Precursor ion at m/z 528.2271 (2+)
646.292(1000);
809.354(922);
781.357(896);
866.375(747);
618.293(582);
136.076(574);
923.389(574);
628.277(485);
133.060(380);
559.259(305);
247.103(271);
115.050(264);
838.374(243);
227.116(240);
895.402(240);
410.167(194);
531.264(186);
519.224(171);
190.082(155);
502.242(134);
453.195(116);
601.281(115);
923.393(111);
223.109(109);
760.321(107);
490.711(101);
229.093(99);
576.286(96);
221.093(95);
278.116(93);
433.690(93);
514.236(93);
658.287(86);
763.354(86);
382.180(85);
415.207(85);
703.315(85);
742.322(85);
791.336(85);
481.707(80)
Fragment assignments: 133.060 -> y(2) +GG | 190.082 -> y(3) +G | 415.207 -> b(5) | 502.242 -> b(6) +S | 559.259 -> b(7) +G | 703.315 -> b(9) +GS | 866.375 -> b(10) +Y | 433.690 -> b(10)^2 | 923.393 -> b(11) +G | 490.711 -> b(12)^2 +G | 115.050 -> y(2)-H2O | 453.195 -> b(11)-H2O^2 | 481.707 -> b(12)-H2O^2 | 531.264 -> a(7) | 838.374 -> a(10) | 895.402 -> a(11) | 519.224 -> precursor-H2O^2 | 136.076 -> immonium Y
ID: GSRGGSGGSYGGG - 0.90; GSRGGSGSGYGGG - 0.10
The order of two neighbouring residues is in doubt.
Monoisotopic mass: 1054.4428 Da
Bond coverage: 7 of 12
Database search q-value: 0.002
Protein match: Keratin, type I cytoskeletal 9 (KRT9, P35527)
Measured neutral mass: 1054.440 Da
Residues whose order the peaks leave open: G1-G5, G8-S9

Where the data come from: The specimen is from Arabidopsis thaliana. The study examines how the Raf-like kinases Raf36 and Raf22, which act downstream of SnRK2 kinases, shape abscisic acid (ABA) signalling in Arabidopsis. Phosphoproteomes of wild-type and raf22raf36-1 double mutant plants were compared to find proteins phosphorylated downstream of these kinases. Proteins were digested with trypsin. The spectra were recorded on TripleTOF 5600.